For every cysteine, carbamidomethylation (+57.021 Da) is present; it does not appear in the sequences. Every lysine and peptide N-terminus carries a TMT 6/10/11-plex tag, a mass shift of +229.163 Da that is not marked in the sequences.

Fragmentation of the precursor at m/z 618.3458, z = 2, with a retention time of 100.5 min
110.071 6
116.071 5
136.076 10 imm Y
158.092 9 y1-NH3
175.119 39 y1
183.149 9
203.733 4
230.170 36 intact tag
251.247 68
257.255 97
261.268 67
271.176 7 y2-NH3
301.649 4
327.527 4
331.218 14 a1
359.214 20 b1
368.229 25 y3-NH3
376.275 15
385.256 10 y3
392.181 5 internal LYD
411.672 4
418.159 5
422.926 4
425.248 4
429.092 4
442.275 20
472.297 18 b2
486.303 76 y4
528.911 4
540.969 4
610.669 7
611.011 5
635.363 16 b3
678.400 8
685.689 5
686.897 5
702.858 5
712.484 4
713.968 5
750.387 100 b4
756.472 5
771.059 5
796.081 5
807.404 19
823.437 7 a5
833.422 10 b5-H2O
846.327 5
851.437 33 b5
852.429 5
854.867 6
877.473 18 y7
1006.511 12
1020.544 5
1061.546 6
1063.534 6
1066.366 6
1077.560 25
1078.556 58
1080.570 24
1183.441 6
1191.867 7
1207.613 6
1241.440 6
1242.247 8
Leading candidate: ELYDTPIR
Confidence: 99%
Close rivals: none close
Error: +0.8 ppm
Residues whose order the peaks leave open: P6-I7

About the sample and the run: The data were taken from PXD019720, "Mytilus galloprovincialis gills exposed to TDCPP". Sampled organism(s): Mytilus galloprovincialis. Sample conditions: run type: fraction series; material: gills; mixed conditions: control, solvent control (acetone) and TDCPP 10 µg/L at 7 and 28 days; extract: high pH reversed-phase peptide fraction; fraction: fraction 2. For digestion, trypsin was used. For these measurements the instrument was LTQ Orbitrap Elite.